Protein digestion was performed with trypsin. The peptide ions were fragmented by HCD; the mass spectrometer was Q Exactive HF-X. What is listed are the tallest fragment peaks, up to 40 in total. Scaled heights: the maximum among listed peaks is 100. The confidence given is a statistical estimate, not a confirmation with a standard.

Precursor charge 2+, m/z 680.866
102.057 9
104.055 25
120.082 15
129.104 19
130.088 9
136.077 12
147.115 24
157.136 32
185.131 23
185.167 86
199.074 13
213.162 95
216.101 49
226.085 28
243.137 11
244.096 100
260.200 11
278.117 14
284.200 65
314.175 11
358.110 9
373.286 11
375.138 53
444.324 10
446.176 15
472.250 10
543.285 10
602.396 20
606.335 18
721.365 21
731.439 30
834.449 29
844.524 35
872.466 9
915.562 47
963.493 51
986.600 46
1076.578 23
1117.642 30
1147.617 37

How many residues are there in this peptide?
The peptide is 13 residues long.

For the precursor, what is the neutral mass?
1359.717 Da, where the mass equals 2 times (m/z − 1.00728).

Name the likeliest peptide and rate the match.
NEMAALESAALIK
Match confidence: 90%

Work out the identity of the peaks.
[(102.057, "imm E"), (104.055, "imm M"), (129.104, "y1-H2O"), (130.088, "y1-NH3"), (147.115, "y1"), (157.136, "AL-CO internal"), (185.131, "AL internal"), (216.101, "a2"), (226.085, "b2-H2O"), (243.137, "LE internal"), (244.096, "b2"), (260.200, "y2"), (314.175, "ALE internal"), (358.110, "b3-NH3"), (373.286, "y3"), (375.138, "b3"), (444.324, "y4"), (446.176, "b4"), (602.396, "y6"), (731.439, "y7"), (844.524, "y8"), (915.562, "y9"), (986.600, "y10"), (1117.642, "y11")]
Probably co-isolated: VLAIEIDTQMVK [z=2] - b2 213.162, b3 284.200, y5 606.335, y6 721.365, y7 834.449, y8 963.493, y9 1076.578, y10 1147.617